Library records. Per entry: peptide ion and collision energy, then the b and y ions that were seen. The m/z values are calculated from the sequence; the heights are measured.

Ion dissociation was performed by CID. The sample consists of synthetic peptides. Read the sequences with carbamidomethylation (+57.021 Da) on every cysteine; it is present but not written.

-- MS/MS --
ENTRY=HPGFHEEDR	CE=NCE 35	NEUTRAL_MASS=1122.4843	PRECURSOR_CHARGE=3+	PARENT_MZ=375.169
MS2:
mz 175.119 | y 7 | assignment y1
mz 235.119 | y 7 | assignment b2
mz 274.619 | y 9 | assignment y4^2
mz 288.638 | y 11 | assignment b5^2
mz 290.146 | y 7 | assignment y2
mz 343.149 | y 5 | assignment y5^2
mz 353.159 | y 7 | assignment b6^2
mz 416.683 | y 3 | assignment y6^2
mz 417.680 | y 3 | assignment b7^2
mz 419.188 | y 8 | assignment y3
mz 439.209 | y 6 | assignment b4
mz 445.194 | y 14 | assignment y7^2
mz 475.194 | y 5 | assignment b8^2
mz 493.720 | y 100 | assignment y8^2
mz 548.231 | y 16 | assignment y4
mz 576.268 | y 2 | assignment b5
mz 685.290 | y 2 | assignment y5

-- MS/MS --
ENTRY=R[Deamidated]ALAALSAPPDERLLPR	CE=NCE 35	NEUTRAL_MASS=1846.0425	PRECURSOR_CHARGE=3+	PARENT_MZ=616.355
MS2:
mz 229.130 | y 3 | assignment b2
mz 299.190 | y 1 | assignment b6^2
mz 327.724 | y 3 | assignment y5^2
mz 342.214 | y 6 | assignment b3
mz 342.706 | y 2 | assignment b7^2
mz 392.245 | y 14 | assignment y6^2
mz 413.251 | y 4 | assignment b4
mz 449.759 | y 1 | assignment y7^2
mz 475.277 | y 1 | assignment b10^2
mz 484.288 | y 2 | assignment b5
mz 498.340 | y 1 | assignment y4
mz 546.812 | y 100 | assignment y9^2
mz 582.330 | y 54 | assignment y10^2
mz 597.372 | y 13 | assignment b6
mz 625.846 | y 44 | assignment y11^2
mz 682.388 | y 62 | assignment y12^2
mz 684.404 | y 2 | assignment b7
mz 717.907 | y 64 | assignment y13^2
mz 731.904 | y 5 | assignment b14^2
mz 753.425 | y 44 | assignment y14^2
mz 755.441 | y 5 | assignment b8
mz 783.484 | y 1 | assignment y6
mz 788.446 | y 3 | assignment b15^2
mz 809.967 | y 37 | assignment y15^2
mz 836.973 | y 2 | assignment b16^2
mz 845.486 | y 6 | assignment y16^2

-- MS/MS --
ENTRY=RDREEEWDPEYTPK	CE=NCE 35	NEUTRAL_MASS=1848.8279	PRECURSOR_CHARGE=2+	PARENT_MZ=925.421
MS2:
mz 345.213 | y 3 | assignment y3
mz 508.277 | y 5 | assignment y4
mz 557.279 | y 1 | assignment b4
mz 686.322 | y 2 | assignment b5
mz 734.372 | y 100 | assignment y6
mz 753.318 | y 1 | assignment b11^2
mz 803.842 | y 2 | assignment b12^2
mz 815.364 | y 3 | assignment b6
mz 849.399 | y 2 | assignment y7
mz 1001.444 | y 3 | assignment b7
mz 1035.478 | y 4 | assignment y8
mz 1116.470 | y 68 | assignment b8
mz 1164.521 | y 4 | assignment y9
mz 1293.563 | y 4 | assignment y10
mz 1342.566 | y 5 | assignment b10
mz 1422.606 | y 9 | assignment y11
mz 1505.629 | y 4 | assignment b11
mz 1606.677 | y 8 | assignment b12